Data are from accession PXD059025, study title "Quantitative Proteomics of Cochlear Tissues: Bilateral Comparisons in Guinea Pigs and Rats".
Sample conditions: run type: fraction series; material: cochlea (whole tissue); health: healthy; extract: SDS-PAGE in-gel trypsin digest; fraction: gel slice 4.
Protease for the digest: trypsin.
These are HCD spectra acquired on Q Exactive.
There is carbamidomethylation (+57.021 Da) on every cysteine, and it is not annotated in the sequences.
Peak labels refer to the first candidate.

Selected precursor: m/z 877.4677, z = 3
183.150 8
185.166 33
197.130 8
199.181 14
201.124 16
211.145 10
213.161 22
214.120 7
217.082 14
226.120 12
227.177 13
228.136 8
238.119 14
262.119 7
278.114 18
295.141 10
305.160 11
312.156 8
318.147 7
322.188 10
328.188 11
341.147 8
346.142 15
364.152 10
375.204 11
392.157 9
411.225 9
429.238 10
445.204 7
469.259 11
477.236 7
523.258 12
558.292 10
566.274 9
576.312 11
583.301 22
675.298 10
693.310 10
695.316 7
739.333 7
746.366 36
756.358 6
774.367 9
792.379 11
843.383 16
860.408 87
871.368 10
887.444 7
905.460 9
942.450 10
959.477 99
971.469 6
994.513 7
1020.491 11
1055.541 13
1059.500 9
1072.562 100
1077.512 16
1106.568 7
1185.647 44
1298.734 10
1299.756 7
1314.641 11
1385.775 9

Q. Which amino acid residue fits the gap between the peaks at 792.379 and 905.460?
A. The gap equals 113.081 and corresponds to leucine or isoleucine (L/I), which has a residue mass of 113.084.

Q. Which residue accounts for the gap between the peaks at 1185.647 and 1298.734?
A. Gap: 113.087 | Match: leucine or isoleucine (L/I) | Residue mass: 113.084

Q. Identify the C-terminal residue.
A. Arginine, i.e. R.

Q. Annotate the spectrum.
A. a2 (185.166), int LI-CO (199.181), int SL (201.124), b2 (213.161), int VN (214.120), int DT (217.082), int GPA (226.120), int LI (227.177), int NF (262.119), int NY (278.114), y2-NH3 (305.160), y2 (322.188), b3 (328.188), int DGPA (341.147), int DTF-H2O (346.142), int DTF (364.152), int NYN (392.157), b4-H2O (411.225), b4 (429.238), y3 (469.259), int FSEL (477.236), b5-H2O (558.292), y4-NH3 (566.274), y4 (583.301), y5 (746.366), b7-H2O (774.367), b7 (792.379), y6-NH3 (843.383), y6 (860.408), b8 (905.460), y7-NH3 (942.450), y7 (959.477), b9 (1020.491), y8-NH3 (1055.541), b10-H2O (1059.500), y8 (1072.562), b10 (1077.512), y9 (1185.647), y10 (1298.734), y11 (1385.775)

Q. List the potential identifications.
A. LVDTFSELDGPASLILVNYNFFR, probability 0.90

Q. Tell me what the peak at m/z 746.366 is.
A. The signal at m/z 746.366 corresponds to y5, namely the last 5 residues (YNFFR), charge 1+.

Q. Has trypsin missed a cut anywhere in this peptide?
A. The peptide contains none.

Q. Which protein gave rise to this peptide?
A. Corticosteroid-binding globulin (SERPINA6, H0W8T6, Cavia porcellus), residues 175 to 197.

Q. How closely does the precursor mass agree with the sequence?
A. Taking 877.4549 as the calculated m/z, the error equals +14.6 ppm.